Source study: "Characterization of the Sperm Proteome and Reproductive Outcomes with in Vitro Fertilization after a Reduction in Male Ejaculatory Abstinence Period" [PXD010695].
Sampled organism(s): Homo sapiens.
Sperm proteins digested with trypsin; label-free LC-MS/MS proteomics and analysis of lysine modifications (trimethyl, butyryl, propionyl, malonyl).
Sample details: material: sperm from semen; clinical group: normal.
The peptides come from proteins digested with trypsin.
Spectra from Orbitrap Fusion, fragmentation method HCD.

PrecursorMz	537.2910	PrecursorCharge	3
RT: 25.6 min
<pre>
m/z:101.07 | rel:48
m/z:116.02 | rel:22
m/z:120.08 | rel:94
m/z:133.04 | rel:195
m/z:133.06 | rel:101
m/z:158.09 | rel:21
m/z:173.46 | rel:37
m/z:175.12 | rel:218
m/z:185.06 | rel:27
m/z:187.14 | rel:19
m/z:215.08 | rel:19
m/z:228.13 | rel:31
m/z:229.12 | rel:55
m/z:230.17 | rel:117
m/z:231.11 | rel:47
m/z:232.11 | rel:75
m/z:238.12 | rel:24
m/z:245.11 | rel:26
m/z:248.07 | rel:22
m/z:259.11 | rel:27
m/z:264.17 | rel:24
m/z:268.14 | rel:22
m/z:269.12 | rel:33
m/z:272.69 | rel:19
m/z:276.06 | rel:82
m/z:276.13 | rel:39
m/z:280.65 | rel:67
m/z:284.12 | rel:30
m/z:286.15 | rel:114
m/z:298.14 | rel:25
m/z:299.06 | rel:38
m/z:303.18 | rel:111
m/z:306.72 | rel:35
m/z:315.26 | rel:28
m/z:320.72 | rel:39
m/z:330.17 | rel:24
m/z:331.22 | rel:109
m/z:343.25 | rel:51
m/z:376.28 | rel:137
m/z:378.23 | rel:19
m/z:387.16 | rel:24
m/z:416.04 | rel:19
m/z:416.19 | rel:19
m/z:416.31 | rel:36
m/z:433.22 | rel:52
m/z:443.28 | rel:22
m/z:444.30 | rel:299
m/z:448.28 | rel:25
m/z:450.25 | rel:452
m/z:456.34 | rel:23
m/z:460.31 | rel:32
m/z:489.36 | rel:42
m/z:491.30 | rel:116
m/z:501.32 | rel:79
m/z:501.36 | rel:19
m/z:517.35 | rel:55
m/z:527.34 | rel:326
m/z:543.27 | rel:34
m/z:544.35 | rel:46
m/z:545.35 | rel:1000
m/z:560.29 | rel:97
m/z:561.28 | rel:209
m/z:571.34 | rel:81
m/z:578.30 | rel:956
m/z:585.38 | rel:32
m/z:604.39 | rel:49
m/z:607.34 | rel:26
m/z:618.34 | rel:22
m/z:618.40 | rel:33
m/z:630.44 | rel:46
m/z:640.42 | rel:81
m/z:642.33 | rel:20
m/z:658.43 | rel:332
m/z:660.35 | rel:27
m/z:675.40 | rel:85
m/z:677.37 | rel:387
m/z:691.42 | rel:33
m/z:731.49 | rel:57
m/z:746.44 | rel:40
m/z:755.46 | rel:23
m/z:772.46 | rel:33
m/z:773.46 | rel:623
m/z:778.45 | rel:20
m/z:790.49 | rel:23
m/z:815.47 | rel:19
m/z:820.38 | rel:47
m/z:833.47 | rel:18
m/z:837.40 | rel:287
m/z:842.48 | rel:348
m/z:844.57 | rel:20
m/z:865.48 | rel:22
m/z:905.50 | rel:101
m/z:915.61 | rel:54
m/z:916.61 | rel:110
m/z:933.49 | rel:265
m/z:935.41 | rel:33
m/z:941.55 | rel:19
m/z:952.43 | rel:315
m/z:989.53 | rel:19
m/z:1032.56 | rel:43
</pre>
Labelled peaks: 101.07 (imm. Q), 120.08 (imm. F), 133.04 (imm. C(cam)), 158.09 (y_1-NH3), 175.12 (y_1), 228.13 (internal VQ), 229.12 (internal ID), 230.17 (whole tag), 248.07 (internal DC(+57.02)-CO), 276.06 (internal DC(+57.02)), 276.13 (internal QF), 286.15 (y_2-NH3), 303.18 (y_2), 330.17 (internal TID), 331.22 (b_1), 416.31 (a_2), 433.22 (y_3-NH3), 444.30 (b_2), 450.25 (y_3), 517.35 (a_3), 527.34 (b_3-H2O), 545.35 (b_3), 560.29 (y_4-H2O), 561.28 (y_4-NH3), 578.30 (y_4), 630.44 (a_4), 640.42 (b_4-H2O), 658.43 (b_4), 660.35 (y_5-NH3), 677.37 (y_5), 755.46 (b_5-H2O), 773.46 (b_5), 820.38 (y_6-NH3), 837.40 (y_6), 905.50 (a_6), 933.49 (b_6), 935.41 (y_7-NH3), 952.43 (y_7), 1032.56 (b_7)
Candidates:
#1 (+229.16)-TLTIDC(+57.02)VQFQR, 0.99
Modified residues: a TMT 6/10/11-plex tag on the N-terminus and carbamidomethylation on C6
Error: +0.9 ppm
Explained intensity: 73%
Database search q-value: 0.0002
Source protein: Carnitine O-palmitoyltransferase 2, mitochondrial (CPT2, P23786)
Order taken from the database: none